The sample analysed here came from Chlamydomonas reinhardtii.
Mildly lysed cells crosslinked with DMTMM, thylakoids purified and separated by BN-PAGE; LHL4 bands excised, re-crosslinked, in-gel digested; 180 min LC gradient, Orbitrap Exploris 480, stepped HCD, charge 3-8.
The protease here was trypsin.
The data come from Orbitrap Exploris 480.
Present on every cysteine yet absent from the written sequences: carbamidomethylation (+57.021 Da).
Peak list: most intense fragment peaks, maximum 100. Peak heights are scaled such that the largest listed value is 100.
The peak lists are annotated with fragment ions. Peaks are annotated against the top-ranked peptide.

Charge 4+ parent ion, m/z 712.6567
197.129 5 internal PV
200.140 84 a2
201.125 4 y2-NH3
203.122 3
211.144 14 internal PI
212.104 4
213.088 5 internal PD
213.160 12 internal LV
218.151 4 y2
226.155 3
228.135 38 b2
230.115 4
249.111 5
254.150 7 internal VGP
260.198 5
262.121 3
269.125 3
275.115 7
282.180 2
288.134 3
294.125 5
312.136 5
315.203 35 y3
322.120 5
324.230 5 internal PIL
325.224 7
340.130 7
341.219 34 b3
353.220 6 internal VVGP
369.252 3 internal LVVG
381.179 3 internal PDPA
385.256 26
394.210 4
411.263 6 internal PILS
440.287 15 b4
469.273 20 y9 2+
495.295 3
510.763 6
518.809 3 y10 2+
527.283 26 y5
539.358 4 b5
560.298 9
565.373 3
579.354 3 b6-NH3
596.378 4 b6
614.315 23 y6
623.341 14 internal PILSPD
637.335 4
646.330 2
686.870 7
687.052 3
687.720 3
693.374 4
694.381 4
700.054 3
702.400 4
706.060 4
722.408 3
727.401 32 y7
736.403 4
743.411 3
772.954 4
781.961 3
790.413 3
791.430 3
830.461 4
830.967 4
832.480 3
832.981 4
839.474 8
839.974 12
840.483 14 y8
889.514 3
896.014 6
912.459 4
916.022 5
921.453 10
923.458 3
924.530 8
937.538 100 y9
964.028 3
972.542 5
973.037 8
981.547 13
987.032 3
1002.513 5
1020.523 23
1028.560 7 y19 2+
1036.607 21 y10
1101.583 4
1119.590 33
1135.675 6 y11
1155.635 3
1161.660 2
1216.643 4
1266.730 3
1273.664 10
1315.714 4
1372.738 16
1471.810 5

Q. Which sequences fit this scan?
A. NILVVGPVPGKKYSEMVVPILSPDPAK (0.99)

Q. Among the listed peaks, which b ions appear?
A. b2, b3, b4, b5 and b6.

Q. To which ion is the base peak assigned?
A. Peak m/z 937.538 -> y9: the last 9 residues (PILSPDPAK), charge 1+.

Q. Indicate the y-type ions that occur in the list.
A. y2, y3, y5, y6, y7, y8, y9, y10, y11 and y19.

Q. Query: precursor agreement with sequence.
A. Theoretical m/z = 712.6568, thus error = -0.1 ppm.